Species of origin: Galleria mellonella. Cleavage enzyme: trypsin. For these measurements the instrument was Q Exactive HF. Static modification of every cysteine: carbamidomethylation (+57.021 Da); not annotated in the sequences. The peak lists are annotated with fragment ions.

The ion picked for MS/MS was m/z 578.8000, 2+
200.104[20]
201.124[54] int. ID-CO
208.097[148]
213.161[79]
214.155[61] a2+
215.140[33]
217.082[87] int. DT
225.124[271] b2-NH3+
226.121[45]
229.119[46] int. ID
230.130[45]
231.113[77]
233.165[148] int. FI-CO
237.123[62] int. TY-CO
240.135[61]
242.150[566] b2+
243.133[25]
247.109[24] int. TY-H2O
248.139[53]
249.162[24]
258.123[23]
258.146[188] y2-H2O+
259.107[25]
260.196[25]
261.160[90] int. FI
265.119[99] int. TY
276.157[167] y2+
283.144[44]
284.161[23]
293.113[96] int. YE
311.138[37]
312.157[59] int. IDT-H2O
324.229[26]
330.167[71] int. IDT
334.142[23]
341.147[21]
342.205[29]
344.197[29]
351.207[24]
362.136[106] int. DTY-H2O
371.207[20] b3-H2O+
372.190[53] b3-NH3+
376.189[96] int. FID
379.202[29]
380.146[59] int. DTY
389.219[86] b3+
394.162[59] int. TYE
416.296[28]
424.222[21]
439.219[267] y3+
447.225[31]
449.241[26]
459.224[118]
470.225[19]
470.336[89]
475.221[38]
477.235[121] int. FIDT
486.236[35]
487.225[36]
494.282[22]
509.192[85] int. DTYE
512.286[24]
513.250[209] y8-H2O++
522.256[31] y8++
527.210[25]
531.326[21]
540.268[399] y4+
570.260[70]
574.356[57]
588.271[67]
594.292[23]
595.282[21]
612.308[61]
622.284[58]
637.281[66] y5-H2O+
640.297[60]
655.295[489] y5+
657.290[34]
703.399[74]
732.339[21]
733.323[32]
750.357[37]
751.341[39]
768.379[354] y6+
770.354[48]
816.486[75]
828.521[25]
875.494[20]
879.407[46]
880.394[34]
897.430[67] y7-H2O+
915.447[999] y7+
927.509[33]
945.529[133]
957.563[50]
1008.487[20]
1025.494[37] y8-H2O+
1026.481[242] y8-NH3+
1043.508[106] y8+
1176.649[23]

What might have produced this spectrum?
IQFIDTYEK
P(correct): 99%
Alternative assignments: nothing close

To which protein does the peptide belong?
Arylphorin (LOC113516268, Q24995), residues 331 to 339.

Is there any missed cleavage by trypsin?
Missed cleavages: none.

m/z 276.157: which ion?
m/z 276.157, ion y2+, the last 2 residues (EK), charge 1+.

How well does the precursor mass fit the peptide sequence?
Error in ppm: +3.7 (calculated m/z 578.7979).